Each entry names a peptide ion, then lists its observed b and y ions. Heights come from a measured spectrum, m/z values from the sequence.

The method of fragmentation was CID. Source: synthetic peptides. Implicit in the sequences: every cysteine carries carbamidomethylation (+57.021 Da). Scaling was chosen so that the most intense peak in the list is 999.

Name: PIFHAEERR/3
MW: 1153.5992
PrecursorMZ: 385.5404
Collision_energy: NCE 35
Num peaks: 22
166.114 26 y_2++
175.119 29 y_1
211.144 62 b_2
230.635 117 y_3++
248.139 2 b_4++
295.156 4 y_4++
331.220 45 y_2
348.179 6 b_6++
358.213 14 b_3
399.204 57 y_6++
412.701 8 b_7++
460.263 9 y_3
472.738 999 y_7++
490.751 20 b_8++
495.271 8 b_4
529.281 234 y_8++
566.309 2 b_5
589.305 3 y_4
660.342 4 y_5
695.351 35 b_6
797.401 1 y_6
824.394 8 b_7

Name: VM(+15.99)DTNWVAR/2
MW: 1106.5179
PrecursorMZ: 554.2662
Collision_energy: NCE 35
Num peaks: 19
175.119 186 y_1
246.156 112 y_2
247.111 137 b_2
266.156 6 y_4++
323.177 18 y_5++
345.224 157 y_3
362.138 86 b_3
431.214 14 y_7++
463.186 56 b_4
504.732 237 y_8++
531.304 425 y_4
577.229 65 b_5
645.347 130 y_5
746.394 200 y_6
763.308 81 b_6
861.421 999 y_7
862.376 432 b_7
933.413 82 b_8
1008.457 50 y_8

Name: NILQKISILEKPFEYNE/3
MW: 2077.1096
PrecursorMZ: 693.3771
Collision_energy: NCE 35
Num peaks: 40
228.134 83 b_2
262.103 96 y_2
299.190 1 b_5++
341.218 53 b_3
355.732 5 b_6++
399.248 12 b_7++
425.167 99 y_3
455.790 45 b_8++
463.716 4 y_7++
469.277 25 b_4
512.332 143 b_9++
528.238 15 y_8++
554.209 30 y_4
576.853 155 b_10++
584.780 39 y_9++
597.372 29 b_5
640.900 314 b_11++
641.322 314 y_10++
684.838 59 y_11++
701.278 2 y_5
710.456 43 b_6
741.380 3 y_12++
762.961 145 b_13++
797.488 63 b_7
798.330 198 y_6
805.427 12 y_13++
827.482 895 b_14++
869.457 45 y_14++
909.014 999 b_15++
910.572 675 b_8
925.999 447 y_15++
926.425 447 y_7
982.541 1 y_16++
1023.656 69 b_9
1055.468 72 y_8
1152.699 150 b_10
1168.552 21 y_9
1280.794 1 b_11
1281.636 2 y_10
1368.668 1 y_11

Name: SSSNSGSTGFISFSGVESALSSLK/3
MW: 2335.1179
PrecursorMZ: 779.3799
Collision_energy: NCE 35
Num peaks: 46
260.197 43 y_2
262.103 16 b_3
274.176 6 y_5++
347.229 43 y_3
353.211 18 y_7++
376.146 53 b_4
417.732 45 y_8++
434.261 103 y_4
463.178 121 b_5
467.266 51 y_9++
495.777 63 y_10++
520.200 145 b_6
539.293 136 y_11++
547.345 390 y_5
607.232 180 b_7
612.827 160 y_12++
618.382 330 y_6
656.343 237 y_13++
705.414 494 y_7
708.279 99 b_8
712.885 291 y_14++
765.301 160 b_9
786.419 35 y_15++
814.930 103 y_16++
834.457 679 y_8
865.454 217 y_17++
908.970 180 y_18++
912.369 154 b_10
933.525 407 y_9
937.481 999 y_19++
980.997 715 y_20++
990.547 500 y_10
1025.453 231 b_11
1038.018 164 y_21++
1077.579 234 y_11
1112.485 89 b_12
1125.050 20 y_23++
1224.647 67 y_12
1259.554 40 b_13
1311.679 52 y_13
1346.586 23 b_14
1403.607 80 b_15
1424.763 9 y_14
1502.676 10 b_16
1628.853 5 y_16
1789.787 5 b_19

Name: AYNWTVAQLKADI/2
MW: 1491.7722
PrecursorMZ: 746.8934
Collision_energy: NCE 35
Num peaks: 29
235.108 5 b_2
247.129 24 y_2
318.166 74 y_3
344.205 23 y_6++
349.151 27 b_3
379.724 1 y_7++
429.258 11 y_8++
446.261 135 y_4
535.230 58 b_4
559.345 999 y_5
588.314 144 b_10++
623.833 28 b_11++
629.843 47 y_11++
636.278 27 b_5
681.346 456 b_12++
687.404 67 y_6
711.375 68 y_12++
735.346 55 b_6
758.441 161 y_7
806.383 31 b_7
857.509 73 y_8
934.442 47 b_8
958.557 183 y_9
1047.526 131 b_9
1144.636 46 y_10
1175.621 48 b_10
1246.658 82 b_11
1258.679 22 y_11
1361.685 17 b_12